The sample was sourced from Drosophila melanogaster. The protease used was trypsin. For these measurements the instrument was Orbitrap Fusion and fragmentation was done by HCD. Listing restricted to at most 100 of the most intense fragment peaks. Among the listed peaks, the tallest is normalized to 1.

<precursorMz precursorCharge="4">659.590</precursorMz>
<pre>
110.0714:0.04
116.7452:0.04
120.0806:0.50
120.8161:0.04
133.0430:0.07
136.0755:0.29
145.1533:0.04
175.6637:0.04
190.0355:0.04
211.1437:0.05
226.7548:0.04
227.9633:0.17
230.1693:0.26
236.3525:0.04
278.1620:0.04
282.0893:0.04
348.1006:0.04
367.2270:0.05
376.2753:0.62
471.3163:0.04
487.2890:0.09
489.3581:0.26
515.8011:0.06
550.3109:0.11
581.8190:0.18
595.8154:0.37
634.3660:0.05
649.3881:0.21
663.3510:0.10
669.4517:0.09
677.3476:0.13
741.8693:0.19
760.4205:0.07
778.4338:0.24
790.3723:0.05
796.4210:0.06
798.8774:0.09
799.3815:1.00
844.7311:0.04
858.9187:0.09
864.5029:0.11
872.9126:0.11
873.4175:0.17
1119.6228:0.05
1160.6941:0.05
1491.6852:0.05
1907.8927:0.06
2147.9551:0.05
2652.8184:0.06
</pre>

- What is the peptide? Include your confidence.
  - [TMT6plex]-EK[TMT6plex]EQGC[Carbamidomethyl]YEDFIEC[Carbamidomethyl]LK[TMT6plex], probability 0.99

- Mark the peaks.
  376.2753 [y1], 489.3581 [y2], 649.3881 [y3], 778.4338 [y4], 487.2890 [b4^2], 515.8011 [b5^2], 595.8154 [b6^2], 677.3476 [b7^2], 741.8693 [b8^2], 799.3815 [b9^2], 872.9126 [b10^2], 760.4205 [y4-H2O], 790.3723 [b9-H2O^2], 120.0806 [Imm-F], 133.0430 [Imm-C(cam)], 136.0755 [Imm-Y], 230.1693 [whole tag], 873.4175 [b10^2 13C]

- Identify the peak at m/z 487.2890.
  The m/z 487.2890 peak is b4^2, meaning the first 4 residues (EKEQ), charge 2+.

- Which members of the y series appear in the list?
  y1, y2, y3 and y4.

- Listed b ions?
  b4, b5, b6, b7, b8, b9 and b10.